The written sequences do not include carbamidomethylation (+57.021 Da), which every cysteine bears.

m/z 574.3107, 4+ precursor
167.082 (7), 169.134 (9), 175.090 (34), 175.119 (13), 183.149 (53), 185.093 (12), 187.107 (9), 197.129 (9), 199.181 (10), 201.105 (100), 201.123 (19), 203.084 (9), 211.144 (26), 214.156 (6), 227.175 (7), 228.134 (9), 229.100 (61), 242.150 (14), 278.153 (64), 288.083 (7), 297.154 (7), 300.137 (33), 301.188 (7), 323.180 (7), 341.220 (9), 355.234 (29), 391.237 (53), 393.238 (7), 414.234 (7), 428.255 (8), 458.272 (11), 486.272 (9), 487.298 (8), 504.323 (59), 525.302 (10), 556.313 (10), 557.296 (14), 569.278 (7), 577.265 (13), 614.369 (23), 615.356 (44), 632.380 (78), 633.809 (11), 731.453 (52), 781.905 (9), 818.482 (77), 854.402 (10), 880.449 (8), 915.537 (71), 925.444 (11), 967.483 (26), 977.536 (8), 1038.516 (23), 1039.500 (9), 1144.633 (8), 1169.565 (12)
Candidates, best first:
  LPMASSLEHGKDLPSVQLLMK, 90%
Mods: none; Elemental formula: C101H172N26O30S2; Explained intensity: 80%; Bond coverage: 9 of 20; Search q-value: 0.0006; From protein: Spectrin beta chain (Sptbn2, Q68FG2); Residues: 1508-1528; Organism: Mus musculus; Stretches of unproven order: L1-P2, M3-D12, M20-K21
Assigned peaks: 278.153 [y2]; 391.237 [y3]; 504.323 [y4]; 632.380 [y5]; 731.453 [y6]; 818.482 [y7]; 915.537 [y8]; 458.272 [y8^2]; 211.144 [b2]; 633.809 [b12^2]; 487.298 [y4-17]; 615.356 [y5-17]; 569.278 [b6-18]; 183.149 [a2]; 167.082 [internal PS-18]; 175.090 [internal MA-28]; 185.093 [internal PS]; 187.107 [internal SV]; 199.181 [internal LL-28]; 201.105 [internal PM-28]; 201.123 [internal SL]; 203.084 [internal MA]; 214.156 [internal QL-28]; 227.175 [internal LL]; 228.134 [internal VQ]; 229.100 [internal PM]; 242.150 [internal QL]; 300.137 [internal PMA]; 323.180 [internal HGK]; 341.220 [internal VQL]; 355.234 [internal QLL]; 414.234 [internal GKDL]; 486.272 [internal QLLM]; 525.302 [internal PSVQL]

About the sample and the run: Source organism: Mus musculus. Sample conditions: material: whole brain lysate immunoprecipitate; treatment: control IgG IP; extract: gel plug in-gel tryptic digest. Digestion: trypsin. The mass spectrometer used for acquisition was Q Exactive Plus.